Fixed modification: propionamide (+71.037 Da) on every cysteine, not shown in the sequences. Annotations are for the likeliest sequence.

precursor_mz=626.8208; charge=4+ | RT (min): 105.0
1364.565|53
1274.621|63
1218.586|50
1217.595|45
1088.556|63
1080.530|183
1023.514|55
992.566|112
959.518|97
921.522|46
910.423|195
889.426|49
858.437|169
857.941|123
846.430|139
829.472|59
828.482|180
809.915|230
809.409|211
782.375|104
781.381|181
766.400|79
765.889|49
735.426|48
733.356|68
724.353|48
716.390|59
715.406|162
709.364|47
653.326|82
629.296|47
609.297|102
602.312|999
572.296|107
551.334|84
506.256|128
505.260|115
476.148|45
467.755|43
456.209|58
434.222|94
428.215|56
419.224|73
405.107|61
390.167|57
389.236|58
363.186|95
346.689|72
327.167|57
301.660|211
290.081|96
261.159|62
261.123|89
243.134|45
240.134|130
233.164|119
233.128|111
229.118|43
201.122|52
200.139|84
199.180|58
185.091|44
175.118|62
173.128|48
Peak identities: y3 363.186 | y4 434.222 | y5 505.260 | y6 602.312 | y6 2+ 301.660 | y8 828.482 | b2 200.139 | b7 733.356 | b8 846.430 | b9 959.518 | b10 1088.556 | b12 1274.621 | b6-NH3 629.296 | internal-PAA 240.134 | internal-PAAS 327.167 | internal-PYE 390.167 | internal-DCD 405.107 | internal-PAASE 456.209
ID: AKPYEGSILEADCDILIPAASEK
Match confidence: near certain
Modified residues: only the fixed ones | Molecular formula: C110H178N26O38S | Precursor error: +1.0 ppm | Explained intensity: 39% | Backbone bonds with an ion: 11 of 22 | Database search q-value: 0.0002 | From protein: Glutamate dehydrogenase 1, mitochondrial (GLUD1, P00367) | Precursor neutral mass: 2503.254 Da | Order not fixed by the main ion series: A1-K2, P3-S7, A11-D12, C13-I15, S21-K23
Likely also present: YPSLSLHGIEGAFSGSGAK/3 at m/z 626.65, with b2 261.123 | y5 419.224 | y6 506.256 | y7 653.326 | y9 781.381 | y10 910.423 | y11 1023.514 | y12 1080.530 | y13 1217.595

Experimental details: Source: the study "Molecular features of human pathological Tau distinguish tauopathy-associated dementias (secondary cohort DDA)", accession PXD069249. This sample is of Homo sapiens origin. Sample details: material: brain tissue, Brodmann area 39; extract: sarkosyl-insoluble fraction; clinical group: corticobasal degeneration. Digestion of the proteins employed trypsin. Acquisition: HCD on Q Exactive HF.